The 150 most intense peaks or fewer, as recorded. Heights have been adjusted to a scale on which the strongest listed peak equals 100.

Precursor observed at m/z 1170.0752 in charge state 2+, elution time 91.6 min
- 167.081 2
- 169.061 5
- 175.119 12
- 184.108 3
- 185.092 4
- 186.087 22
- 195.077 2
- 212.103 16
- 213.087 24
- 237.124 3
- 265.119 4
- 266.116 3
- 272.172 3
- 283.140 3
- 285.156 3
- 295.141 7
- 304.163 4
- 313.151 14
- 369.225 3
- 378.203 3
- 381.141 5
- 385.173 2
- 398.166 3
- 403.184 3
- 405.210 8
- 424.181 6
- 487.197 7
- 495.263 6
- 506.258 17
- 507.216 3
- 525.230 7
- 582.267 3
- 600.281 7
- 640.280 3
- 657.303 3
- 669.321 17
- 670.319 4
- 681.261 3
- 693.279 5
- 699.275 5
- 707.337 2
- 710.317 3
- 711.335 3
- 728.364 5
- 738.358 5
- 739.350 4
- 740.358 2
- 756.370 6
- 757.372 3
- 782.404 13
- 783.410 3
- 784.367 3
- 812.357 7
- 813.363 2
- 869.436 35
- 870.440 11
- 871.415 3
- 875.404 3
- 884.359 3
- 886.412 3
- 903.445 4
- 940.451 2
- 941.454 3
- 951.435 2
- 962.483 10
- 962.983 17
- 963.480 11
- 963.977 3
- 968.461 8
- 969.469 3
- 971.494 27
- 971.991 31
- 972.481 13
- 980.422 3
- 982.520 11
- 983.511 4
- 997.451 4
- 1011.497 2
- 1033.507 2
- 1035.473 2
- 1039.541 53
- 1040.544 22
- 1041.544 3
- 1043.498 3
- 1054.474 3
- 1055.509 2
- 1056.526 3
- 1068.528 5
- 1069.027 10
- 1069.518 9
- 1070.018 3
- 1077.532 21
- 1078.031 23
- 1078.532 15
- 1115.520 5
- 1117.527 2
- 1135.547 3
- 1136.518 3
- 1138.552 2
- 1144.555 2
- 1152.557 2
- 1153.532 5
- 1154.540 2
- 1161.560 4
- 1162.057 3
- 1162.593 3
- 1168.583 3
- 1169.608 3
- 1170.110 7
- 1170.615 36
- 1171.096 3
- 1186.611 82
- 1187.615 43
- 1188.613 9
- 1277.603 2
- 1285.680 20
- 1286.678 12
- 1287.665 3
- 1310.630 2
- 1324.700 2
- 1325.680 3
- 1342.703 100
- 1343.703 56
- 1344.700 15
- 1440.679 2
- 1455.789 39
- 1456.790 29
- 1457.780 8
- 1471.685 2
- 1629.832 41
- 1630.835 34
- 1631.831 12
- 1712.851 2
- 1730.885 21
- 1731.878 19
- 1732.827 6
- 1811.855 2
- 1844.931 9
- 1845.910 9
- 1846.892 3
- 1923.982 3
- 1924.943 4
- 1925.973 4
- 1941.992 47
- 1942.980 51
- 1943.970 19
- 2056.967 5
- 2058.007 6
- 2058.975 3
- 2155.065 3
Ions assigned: 175.119 is y1+, 304.163 is y2+, 405.210 is y3+, 506.258 is y4+, 669.321 is y5+, 782.404 is y6+, 869.436 is y7+, 982.520 is y8+, 1039.541 is y9+, 1186.611 is y10+, 1285.680 is y11+, 1342.703 is y12+, 1455.789 is y13+, 1629.832 is y14+, 1730.885 is y15+, 1844.931 is y16+, 1941.992 is y17+, 971.494 is y17++, 1077.532 is y19++, 186.087 is b2+, 283.140 is b3+, 398.166 is b4+, 710.317 is b7+, 884.359 is b8+, 997.451 is b9+, 1054.474 is b10+, 1153.532 is b11+, 1324.700 is y12-H2O+, 1325.680 is y12-NH3+, 1923.982 is y17-H2O+, 1924.943 is y17-NH3+, 962.483 is y17-H2O++, 962.983 is y17-NH3++, 1068.528 is y19-H2O++, 1069.027 is y19-NH3++, 169.061 is b2-NH3+, 266.116 is b3-NH3+, 381.141 is b4-NH3+, 693.279 is b7-NH3+, 980.422 is b9-NH3+, 1136.518 is b11-NH3+, 1161.560 is precursor-NH3++, 184.108 is int. NP-CO, 185.092 is int. PD-CO, 212.103 is int. NP, 213.087 is int. PD, 237.124 is int. YT-CO, 265.119 is int. YT, 295.141 is int. PNT-H2O, 313.151 is int. PNT, 378.203 is int. LYT, 424.181 is int. NPDP, 487.197 is int. PNTC(+71.04), 525.230 is int. PDPNT, 600.281 is int. PNTC(+71.04)L, 657.303 is int. PNTC(+71.04)LG, 699.275 is int. PDPNTC(+71.04), 670.319 is y5+ isotope, 783.410 is y6+ isotope, 870.440 is y7+ isotope, 963.480 is y17-NH3++ isotope, 963.977 is y17-NH3++ 2nd isotope, 971.991 is y17++ isotope, 1040.544 is y9+ isotope, 1041.544 is y9+ 2nd isotope, 1078.031 is y19++ isotope, 1078.532 is y19++ 2nd isotope, 1154.540 is b11+ isotope, 1162.057 is precursor-NH3++ isotope, 1187.615 is y10+ isotope, 1188.613 is y10+ 2nd isotope, 1286.678 is y11+ isotope, 1343.703 is y12+ isotope, 1344.700 is y12+ 2nd isotope, 1456.790 is y13+ isotope, 1630.835 is y14+ isotope, 1631.831 is y14+ 2nd isotope, 1731.878 is y15+ isotope, 1942.980 is y17+ isotope, 1943.970 is y17+ 2nd isotope
Sequence: ANPDPNTC(+71.04)LGVFGLSLYTTER
Posterior probability: 90%
PTMs: propionamide on C8; Theoretical neutral mass: 2338.1263 Da; Protein match: Transformer-2 protein homolog alpha (TRA2A, Q13595); Position in protein: 113-133; Protein's organism: Homo sapiens; Order taken from the database: A1-N2

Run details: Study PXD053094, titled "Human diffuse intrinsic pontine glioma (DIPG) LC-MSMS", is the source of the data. The material is from Homo sapiens. Sample details: material: anti-Flag immunoprecipitate from whole-cell lysate; extract: Flag affinity pull-down, SDS-PAGE gel bands. Cleavage enzyme: trypsin. The instrument was Q Exactive HF, and the fragmentation method was HCD.